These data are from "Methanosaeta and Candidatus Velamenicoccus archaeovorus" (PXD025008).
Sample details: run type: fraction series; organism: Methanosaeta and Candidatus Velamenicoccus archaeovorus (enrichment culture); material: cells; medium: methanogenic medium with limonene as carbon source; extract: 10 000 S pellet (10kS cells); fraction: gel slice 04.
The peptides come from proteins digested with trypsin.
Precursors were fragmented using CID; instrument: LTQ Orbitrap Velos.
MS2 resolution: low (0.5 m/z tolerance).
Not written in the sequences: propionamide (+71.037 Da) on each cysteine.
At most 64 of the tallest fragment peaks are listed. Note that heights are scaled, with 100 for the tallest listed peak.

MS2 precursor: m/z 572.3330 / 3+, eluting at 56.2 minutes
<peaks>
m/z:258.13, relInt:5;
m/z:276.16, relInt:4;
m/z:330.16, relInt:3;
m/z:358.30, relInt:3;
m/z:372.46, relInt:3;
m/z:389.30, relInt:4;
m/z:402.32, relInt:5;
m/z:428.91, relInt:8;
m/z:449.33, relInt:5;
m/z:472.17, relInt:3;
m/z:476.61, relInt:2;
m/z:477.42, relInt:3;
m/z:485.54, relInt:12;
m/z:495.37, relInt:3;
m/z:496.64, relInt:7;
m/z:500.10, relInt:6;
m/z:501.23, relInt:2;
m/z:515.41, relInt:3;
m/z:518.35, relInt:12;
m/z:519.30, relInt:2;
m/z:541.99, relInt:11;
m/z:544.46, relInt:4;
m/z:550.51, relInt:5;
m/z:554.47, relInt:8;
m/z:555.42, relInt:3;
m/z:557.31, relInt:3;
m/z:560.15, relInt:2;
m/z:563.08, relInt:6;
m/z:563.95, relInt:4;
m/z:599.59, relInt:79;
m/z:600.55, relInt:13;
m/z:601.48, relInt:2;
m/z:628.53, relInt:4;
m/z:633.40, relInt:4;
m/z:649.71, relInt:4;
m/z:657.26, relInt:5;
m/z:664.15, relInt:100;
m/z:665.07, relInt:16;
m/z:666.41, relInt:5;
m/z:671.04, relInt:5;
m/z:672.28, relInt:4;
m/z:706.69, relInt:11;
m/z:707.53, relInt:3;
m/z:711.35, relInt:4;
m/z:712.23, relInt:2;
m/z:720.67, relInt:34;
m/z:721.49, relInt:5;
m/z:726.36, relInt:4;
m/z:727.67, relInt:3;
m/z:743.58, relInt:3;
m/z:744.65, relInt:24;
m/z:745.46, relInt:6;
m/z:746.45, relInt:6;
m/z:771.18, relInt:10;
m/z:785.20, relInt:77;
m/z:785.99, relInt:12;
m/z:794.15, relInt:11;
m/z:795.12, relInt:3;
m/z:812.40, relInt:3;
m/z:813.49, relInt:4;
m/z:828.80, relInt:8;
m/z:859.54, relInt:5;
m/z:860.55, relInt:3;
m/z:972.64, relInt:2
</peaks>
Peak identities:
| m/z | ion |
|---|---|
| 276.16 | y2 |
| 389.30 | y3 |
| 518.35 | y4 |
| 633.40 | y5 |
| 746.45 | y6 |
| 859.54 | y7 |
| 972.64 | y8 |
| 743.58 | b6 |
| 485.54 | b8++ |
| 541.99 | b9++ |
| 599.59 | b10++ |
| 664.15 | b11++ |
| 720.67 | b12++ |
| 785.20 | b13++ |
| 258.13 | y2-H2O |
| 771.18 | y13-H2O++ |
| 519.30 | y4 isotope |
| 860.55 | y7 isotope |
Rank 1: RRPYAVILLDEIEK
Estimated probability: 99%
Modified residues: none | Formula: C78H131N21O22 | Theoretical neutral mass: 1713.9778 Da | Precursor error: -0.3 ppm | Cleavages seen: 8 of 13 | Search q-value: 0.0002 | Precursor neutral mass: 1713.977 Da | Order taken from the database: R1-V6